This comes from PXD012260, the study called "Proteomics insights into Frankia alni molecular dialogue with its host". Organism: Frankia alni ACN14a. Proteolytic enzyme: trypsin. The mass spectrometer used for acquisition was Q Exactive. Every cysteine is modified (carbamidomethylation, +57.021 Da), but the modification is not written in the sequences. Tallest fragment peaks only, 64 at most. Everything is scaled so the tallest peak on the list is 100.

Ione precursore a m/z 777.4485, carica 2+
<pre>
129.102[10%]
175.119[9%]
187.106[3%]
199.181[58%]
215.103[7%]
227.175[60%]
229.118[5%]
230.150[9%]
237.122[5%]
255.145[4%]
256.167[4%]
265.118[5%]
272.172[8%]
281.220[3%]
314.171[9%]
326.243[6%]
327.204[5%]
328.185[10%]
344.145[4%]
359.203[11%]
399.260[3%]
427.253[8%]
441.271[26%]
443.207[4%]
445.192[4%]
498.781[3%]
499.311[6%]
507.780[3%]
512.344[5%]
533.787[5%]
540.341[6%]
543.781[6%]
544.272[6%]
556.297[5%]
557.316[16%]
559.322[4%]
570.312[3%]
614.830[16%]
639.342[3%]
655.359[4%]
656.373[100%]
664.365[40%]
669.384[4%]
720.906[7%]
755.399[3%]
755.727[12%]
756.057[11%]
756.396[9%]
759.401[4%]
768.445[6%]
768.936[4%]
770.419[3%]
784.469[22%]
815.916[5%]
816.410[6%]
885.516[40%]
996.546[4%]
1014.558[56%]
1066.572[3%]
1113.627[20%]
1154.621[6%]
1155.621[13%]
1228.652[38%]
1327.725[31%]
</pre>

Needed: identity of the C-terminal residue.
That is arginine (R).

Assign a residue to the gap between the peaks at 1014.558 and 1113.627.
The interval measures 99.069 and matches valine (V), residue mass 99.068.

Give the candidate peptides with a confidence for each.
LIVDVETKPSISPR 99%

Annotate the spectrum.
y6 = 656.373; b2 = 227.175; a2 = 199.181; y9 = 1014.558; y12(2+) = 664.365; y8 = 885.516; y11 = 1228.652; y12 = 1327.725; b4 = 441.271; y7 = 784.469; y10 = 1113.627; y10(2+) = 557.316; y11(2+) = 614.830; y3 = 359.203; internal IVD = 328.185; internal TK = 230.150; y1 = 175.119; internal VDV = 314.171; internal IVDV = 427.253; y2 = 272.172; y13(2+) = 720.906; internal VD = 215.103; b3 = 326.243; p-18(2+) = 768.445; b5 = 540.341; internal VE = 229.118; a5 = 512.344; p-17(2+) = 768.936; y12-18(2+) = 655.359; internal DVE = 344.145; internal DVET = 445.192; b6 = 669.384; y9-18 = 996.546; y5 = 559.322; y2-17 = 255.145; y9-18(2+) = 498.781; y9(2+) = 507.780; internal VD-28 = 187.106; y6-17 = 639.342
Likely also present: ALAAAPAGVAPTGESLR [z=2] - b3 = 256.167; b4 = 327.204; y7 = 759.401; y12 = 1154.621